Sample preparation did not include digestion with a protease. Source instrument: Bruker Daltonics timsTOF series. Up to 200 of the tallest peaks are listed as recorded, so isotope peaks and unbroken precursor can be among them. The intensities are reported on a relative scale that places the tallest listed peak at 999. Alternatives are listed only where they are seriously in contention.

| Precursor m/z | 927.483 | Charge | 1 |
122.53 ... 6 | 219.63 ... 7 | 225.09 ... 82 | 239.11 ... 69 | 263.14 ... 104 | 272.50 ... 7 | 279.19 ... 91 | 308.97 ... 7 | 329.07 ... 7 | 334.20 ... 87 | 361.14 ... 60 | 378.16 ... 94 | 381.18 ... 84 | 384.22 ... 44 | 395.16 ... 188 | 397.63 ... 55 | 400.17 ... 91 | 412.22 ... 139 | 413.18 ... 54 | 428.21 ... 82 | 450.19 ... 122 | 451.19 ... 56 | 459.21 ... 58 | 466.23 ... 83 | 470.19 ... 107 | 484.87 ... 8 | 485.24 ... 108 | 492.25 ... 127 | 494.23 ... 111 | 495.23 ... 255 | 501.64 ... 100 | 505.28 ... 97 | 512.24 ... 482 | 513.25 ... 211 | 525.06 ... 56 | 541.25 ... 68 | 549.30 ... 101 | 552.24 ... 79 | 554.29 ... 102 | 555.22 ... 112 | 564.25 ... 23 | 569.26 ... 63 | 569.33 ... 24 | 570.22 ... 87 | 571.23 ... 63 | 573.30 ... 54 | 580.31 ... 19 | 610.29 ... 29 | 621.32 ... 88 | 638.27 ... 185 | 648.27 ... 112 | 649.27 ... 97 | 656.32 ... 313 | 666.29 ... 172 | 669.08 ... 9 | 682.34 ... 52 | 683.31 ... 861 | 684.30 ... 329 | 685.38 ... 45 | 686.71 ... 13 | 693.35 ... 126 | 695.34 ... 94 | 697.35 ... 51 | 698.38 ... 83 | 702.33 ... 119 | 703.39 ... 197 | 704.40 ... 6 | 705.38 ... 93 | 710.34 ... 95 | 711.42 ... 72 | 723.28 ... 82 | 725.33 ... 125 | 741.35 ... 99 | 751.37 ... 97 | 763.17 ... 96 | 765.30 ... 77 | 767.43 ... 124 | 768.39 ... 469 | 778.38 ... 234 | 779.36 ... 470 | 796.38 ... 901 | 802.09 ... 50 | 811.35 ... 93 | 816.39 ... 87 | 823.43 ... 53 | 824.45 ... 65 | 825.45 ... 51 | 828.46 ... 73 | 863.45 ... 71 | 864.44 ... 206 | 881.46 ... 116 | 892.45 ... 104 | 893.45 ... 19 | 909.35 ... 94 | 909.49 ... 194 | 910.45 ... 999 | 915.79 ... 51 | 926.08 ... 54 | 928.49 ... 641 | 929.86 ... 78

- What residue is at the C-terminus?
  The residue is leucine or isoleucine (L/I).

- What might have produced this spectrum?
  1. SHTSVGNIL (99%)

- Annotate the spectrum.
  225.09 -> b2; 239.11 -> internal HT; 384.22 -> internal VGNI; 395.16 -> b4-H2O; 413.18 -> b4; 494.23 -> b5-H2O; 512.24 -> b5; 513.25 -> b5 isotope; 569.26 -> b6; 666.29 -> b7-NH3; 683.31 -> b7; 684.30 -> b7 isotope; 685.38 -> y7-H2O; 703.39 -> y7; 704.40 -> y7 isotope; 768.39 -> a8; 778.38 -> b8-H2O; 779.36 -> b8-NH3; 796.38 -> b8; 823.43 -> y8-NH3; 909.49 -> parent-H2O; 910.45 -> parent-NH3

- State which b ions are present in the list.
  b2, b4, b5, b6, b7 and b8.

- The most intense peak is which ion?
  For m/z 910.45, the assignment is parent-NH3: the whole peptide after loss of ammonia.